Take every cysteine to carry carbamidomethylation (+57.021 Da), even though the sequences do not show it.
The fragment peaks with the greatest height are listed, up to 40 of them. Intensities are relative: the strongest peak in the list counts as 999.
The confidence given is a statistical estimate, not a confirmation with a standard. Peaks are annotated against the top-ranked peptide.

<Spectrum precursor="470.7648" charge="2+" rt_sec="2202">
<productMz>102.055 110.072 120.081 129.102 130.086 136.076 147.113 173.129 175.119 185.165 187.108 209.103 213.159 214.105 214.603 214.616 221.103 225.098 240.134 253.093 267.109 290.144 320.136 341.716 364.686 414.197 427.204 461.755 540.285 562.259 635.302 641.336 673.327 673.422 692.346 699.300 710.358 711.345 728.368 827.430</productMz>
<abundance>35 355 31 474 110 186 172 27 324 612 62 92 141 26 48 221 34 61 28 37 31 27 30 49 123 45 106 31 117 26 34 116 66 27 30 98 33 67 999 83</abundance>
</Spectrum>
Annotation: y1 at 175.119; y2 at 290.144; y3 at 427.204; y4 at 540.285; y5 at 641.336; y6 at 728.368; y6++ at 364.686; y7 at 827.430; b2 at 213.159; y6-H2O at 710.358; y6-NH3 at 711.345; a2 at 185.165; p-H2O++ at 461.755; internal VS at 187.108; internal HD-CO at 225.098; internal HD at 253.093; immonium H at 110.072
Putative IDs:
#1 LVSTIHDR, probability 99%
Share of listed intensity explained: 63%
Bond coverage: 7 of 7
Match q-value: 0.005

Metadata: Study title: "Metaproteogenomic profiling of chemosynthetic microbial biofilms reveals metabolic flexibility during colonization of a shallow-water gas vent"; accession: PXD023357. Proteins extracted in Laemmli buffer with DTT, sonication, 95 °C, then urea; SDS-PAGE in-gel tryptic digest; label-free nanoLC-MS/MS on C18 with Q Exactive HF, data-dependent top-20 HCD; X!Tandem search against metagenomes. The sample: organism: microbial mat metagenome (Epsilon- and Gammaproteobacteria); material: filamentous microbial biofilm; setting: shallow-water marine gas vent, about 3 m depth; extract: total protein, Laemmli buffer and urea, in-gel trypsin digest; method: label-free nanoLC-MS/MS, C18, Q Exactive HF, data-dependent acquisition. Proteolytic enzyme: trypsin.